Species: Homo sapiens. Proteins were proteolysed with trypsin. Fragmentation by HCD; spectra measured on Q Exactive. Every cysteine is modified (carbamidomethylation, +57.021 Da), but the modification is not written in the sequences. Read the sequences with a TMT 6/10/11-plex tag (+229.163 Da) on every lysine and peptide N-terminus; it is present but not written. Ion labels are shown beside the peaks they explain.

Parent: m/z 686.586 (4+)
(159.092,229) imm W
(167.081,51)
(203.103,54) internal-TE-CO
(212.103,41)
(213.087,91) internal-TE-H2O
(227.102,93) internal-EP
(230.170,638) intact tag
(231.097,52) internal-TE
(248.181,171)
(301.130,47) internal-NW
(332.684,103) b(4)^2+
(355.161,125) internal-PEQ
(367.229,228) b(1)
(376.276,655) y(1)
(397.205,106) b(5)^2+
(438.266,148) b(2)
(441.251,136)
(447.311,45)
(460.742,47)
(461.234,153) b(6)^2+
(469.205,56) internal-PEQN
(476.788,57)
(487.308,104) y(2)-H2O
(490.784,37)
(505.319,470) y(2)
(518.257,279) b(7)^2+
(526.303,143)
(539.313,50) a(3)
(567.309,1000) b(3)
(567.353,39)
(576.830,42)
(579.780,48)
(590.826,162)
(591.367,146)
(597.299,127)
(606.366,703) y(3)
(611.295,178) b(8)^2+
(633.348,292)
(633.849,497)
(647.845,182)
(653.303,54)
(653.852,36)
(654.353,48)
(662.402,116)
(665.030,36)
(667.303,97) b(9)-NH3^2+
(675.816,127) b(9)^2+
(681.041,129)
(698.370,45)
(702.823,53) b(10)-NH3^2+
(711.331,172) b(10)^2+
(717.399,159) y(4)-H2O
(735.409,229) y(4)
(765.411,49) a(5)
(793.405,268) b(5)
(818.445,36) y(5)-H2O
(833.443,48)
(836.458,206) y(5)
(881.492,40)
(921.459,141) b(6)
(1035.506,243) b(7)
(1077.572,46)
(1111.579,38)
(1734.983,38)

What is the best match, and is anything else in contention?
HAEPEQNWEAVDGSQTETEK
Match confidence: 0.99

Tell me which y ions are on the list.
y1, y2, y3, y4 and y5.

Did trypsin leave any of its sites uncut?
Count: 0.

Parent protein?
Cation-independent mannose-6-phosphate receptor (IGF2R, P11717), residues 492 to 511.

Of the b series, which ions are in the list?
b1, b2, b3, b4, b5, b6, b7, b8, b9 and b10.